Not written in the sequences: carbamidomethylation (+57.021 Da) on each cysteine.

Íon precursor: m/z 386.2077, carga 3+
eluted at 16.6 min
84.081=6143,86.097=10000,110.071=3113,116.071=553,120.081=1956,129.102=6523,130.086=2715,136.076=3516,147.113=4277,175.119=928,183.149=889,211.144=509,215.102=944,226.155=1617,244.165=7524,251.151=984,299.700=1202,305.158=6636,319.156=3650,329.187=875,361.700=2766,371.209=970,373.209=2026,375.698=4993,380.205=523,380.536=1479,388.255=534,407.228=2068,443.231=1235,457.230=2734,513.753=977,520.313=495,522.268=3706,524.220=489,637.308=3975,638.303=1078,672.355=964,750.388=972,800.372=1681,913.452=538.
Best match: IDRDHLYPK (0.99)
Modifications: none
Elemental formula: C52H81N15O15
Cleavages seen: 6 of 8
Protein match: Short-chain specific acyl-CoA dehydrogenase, mitochondrial (PSYICH_LOCUS10428, A0A9P0GGQ0)
Observed mass: 1155.601 Da
Residues whose order the peaks leave open: D2-D4
Annotated peaks: 84.081 imm. K-NH3, 86.097 imm. L/I, 110.071 imm. H, 129.102 y1-H2O, 130.086 y1-NH3, 136.076 imm. Y, 147.113 y1, 226.155 y2-H2O, 244.165 y2, 251.151 internal HL, 319.156 b5++, 329.187 y5++, 375.698 b6++, 380.205 precursor-H2O+++, 380.536 precursor-NH3+++, 407.228 y3, 457.230 b7++, 513.753 y8-NH3++, 520.313 y4, 522.268 y8++, 524.220 internal DRDH, 637.308 b5, 750.388 b6, 913.452 b7

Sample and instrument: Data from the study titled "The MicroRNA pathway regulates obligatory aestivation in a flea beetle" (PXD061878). The sample analysed here came from Psylliodes chrysocephalus. Conditions of this sample: material: whole body, adult females (pool of 4). Cleavage enzyme: trypsin. The instrument in this experiment was Q Exactive; ions were fragmented by HCD.